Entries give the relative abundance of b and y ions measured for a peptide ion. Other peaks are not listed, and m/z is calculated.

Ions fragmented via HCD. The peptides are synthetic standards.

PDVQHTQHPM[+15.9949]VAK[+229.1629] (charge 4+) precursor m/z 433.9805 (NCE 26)
213.087 10 b_2
224.160 1 y_2++
289.140 5 b_5++
312.155 3 b_3
339.664 2 b_6++
347.212 4 y_4++
347.502 3 b_9+++
376.276 27 y_1
395.738 100 y_5++
396.514 19 b_10+++
403.693 2 b_7++
429.536 3 b_11+++
431.903 1 y_9+++
440.214 6 b_4
447.313 43 y_2
464.268 3 y_6++
472.223 36 b_8++
474.589 2 y_10+++
507.612 4 y_11+++
528.297 4 y_7++
545.954 30 y_12+++
546.381 36 y_3
577.273 3 b_5
578.821 13 y_8++
594.267 7 b_10++
647.350 7 y_9++
678.321 2 b_6
693.417 5 y_4
790.469 3 y_5
806.379 9 b_7

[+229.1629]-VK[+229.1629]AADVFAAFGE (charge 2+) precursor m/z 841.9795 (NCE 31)
148.060 3 y_1
205.082 6 y_2
329.239 2 b_1
352.150 9 y_3
423.187 2 y_4
494.225 1 y_5
521.837 17 b_6++
595.371 37 b_7++
630.889 81 b_8++
666.408 100 b_9++
686.497 1 b_2
739.942 14 b_10++
768.453 8 b_11++
828.571 1 b_4
943.598 5 b_5
1042.666 3 b_6
1189.734 4 b_7
1260.772 4 b_8
1331.809 3 b_9

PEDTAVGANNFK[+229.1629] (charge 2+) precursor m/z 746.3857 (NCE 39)
227.103 44 b_2
342.130 100 b_3
376.276 57 y_1
443.177 19 b_4
514.214 23 b_5
523.344 31 y_2
613.283 3 b_6
637.387 23 y_3
751.430 25 y_4
822.467 17 y_5
879.489 70 y_6
978.557 27 y_7
1049.594 10 y_8
1150.642 3 y_9

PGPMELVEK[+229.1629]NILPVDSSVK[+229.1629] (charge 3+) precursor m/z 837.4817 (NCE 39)
155.081 20 b_2
252.134 15 b_3
376.276 85 y_1
383.175 15 b_4
475.344 15 y_2
512.217 18 b_5
562.376 18 y_3
605.839 18 b_9++
625.301 12 b_6
649.408 40 y_4
662.860 38 b_10++
719.402 20 b_11++
764.435 27 y_5
863.504 10 y_6
943.572 18 y_13++
960.556 100 y_7
1073.640 20 y_8

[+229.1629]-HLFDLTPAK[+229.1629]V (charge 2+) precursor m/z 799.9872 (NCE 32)
367.229 93 b_1
475.344 21 y_2
480.313 59 b_2
627.382 21 b_3
643.434 100 y_4
741.448 30 b_9++
742.409 81 b_4
744.482 30 y_5
855.493 27 b_5
857.566 51 y_6
956.540 36 b_6
972.593 24 y_7
1119.661 28 y_8
1232.745 30 y_9

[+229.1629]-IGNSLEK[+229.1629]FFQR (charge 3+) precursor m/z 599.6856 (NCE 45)
175.119 100 y_1
303.178 16 y_2
343.254 39 b_1
400.276 26 b_2
450.246 18 y_3
477.790 13 y_5++
514.319 54 b_3
542.311 4 y_6++
597.314 21 y_4
598.853 2 y_7++
600.871 40 b_7++
601.351 95 b_4
642.369 4 y_8++
674.405 7 b_8++
699.391 3 y_9++
714.435 24 b_5
727.901 11 y_10++
843.477 41 b_6
954.572 10 y_5
1083.615 8 y_6
1196.699 3 y_7
1397.774 2 y_9
1454.795 6 y_10

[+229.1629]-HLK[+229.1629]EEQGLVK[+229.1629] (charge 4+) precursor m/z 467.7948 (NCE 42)
184.118 6 b_1++
238.176 1 y_2++
240.660 3 b_2++
279.862 10 b_3+++
322.876 15 b_4+++
365.890 12 b_5+++
367.229 48 b_1
376.276 100 y_1
408.576 5 b_6+++
419.289 33 b_3++
427.584 3 b_7+++
475.344 83 y_2
480.313 8 b_2
483.810 30 b_4++
548.332 38 b_5++
588.428 6 y_3
612.361 25 b_6++
640.872 31 b_7++
645.450 13 y_4
697.414 1 b_8++

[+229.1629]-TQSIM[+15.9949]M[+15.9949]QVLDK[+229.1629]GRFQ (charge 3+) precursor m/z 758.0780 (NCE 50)
147.076 21 y_1
294.145 16 y_2
331.218 60 b_1
432.766 29 y_5++
450.246 3 y_3
459.276 66 b_2
507.267 13 y_4
546.308 100 b_3
659.393 32 b_4
806.428 5 b_5
864.525 19 y_5
979.552 4 y_6
1092.636 3 y_7

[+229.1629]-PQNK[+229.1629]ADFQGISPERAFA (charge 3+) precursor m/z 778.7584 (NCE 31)
463.795 5 b_4++
464.262 11 y_4
499.313 5 b_5++
556.827 100 b_6++
630.361 11 b_7++
690.357 11 y_6
694.390 21 b_8++
722.901 16 b_9++
777.389 16 y_7
822.959 16 b_11++
883.475 5 y_14++
936.007 5 b_13++
947.495 16 y_9
1075.553 5 y_10
1222.621 32 y_11

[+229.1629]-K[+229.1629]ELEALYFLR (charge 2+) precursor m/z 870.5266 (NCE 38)
175.119 95 y_1
288.203 7 y_2
435.271 6 y_3
515.321 64 b_5++
571.863 100 b_6++
587.428 21 b_1
598.335 7 y_4
653.395 67 b_7++
711.419 3 y_5
716.471 19 b_2
726.929 23 b_8++
782.456 35 y_6
783.471 17 b_9++
829.555 8 b_3
911.499 5 y_7
958.597 27 b_4
1024.583 14 y_8
1029.635 19 b_5
1142.719 23 b_6
1153.625 14 y_9
1305.782 15 b_7
1452.850 11 b_8
1565.934 11 b_9

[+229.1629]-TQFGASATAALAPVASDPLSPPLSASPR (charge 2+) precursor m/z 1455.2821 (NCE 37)
175.119 2 y_1
272.172 6 y_2
331.218 12 b_1
359.204 3 y_3
430.241 2 y_4
459.276 20 b_2
517.273 4 y_5
606.345 12 b_3
663.366 14 b_4
727.410 4 y_7
734.403 17 b_5
821.435 16 b_6
824.462 31 y_8
892.473 13 b_7
911.495 6 y_9
993.520 16 b_8
1064.557 16 b_9
1121.631 100 y_11
1135.594 26 b_10
1236.658 2 y_12
1248.679 16 b_11
1319.716 14 b_12
1323.690 2 y_13
1394.727 3 y_14
1590.849 9 y_16
1661.886 3 y_17

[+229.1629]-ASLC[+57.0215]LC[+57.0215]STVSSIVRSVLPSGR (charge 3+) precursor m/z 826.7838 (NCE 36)
175.119 100 y_1
232.140 75 y_2
301.207 75 b_1
388.239 50 b_2
416.225 75 y_4
501.323 50 b_3
529.309 50 y_5
628.378 25 y_6
661.354 75 b_4
715.410 75 y_7
774.438 75 b_5
852.957 50 y_16++
882.471 25 b_14++
909.499 25 y_17++
934.469 25 b_6
975.521 75 b_16++
989.514 50 y_18++
1032.063 100 b_17++
1046.056 25 y_19++
1089.572 100 y_20++
1122.548 25 b_8
1124.106 50 b_19++
1152.616 50 b_20++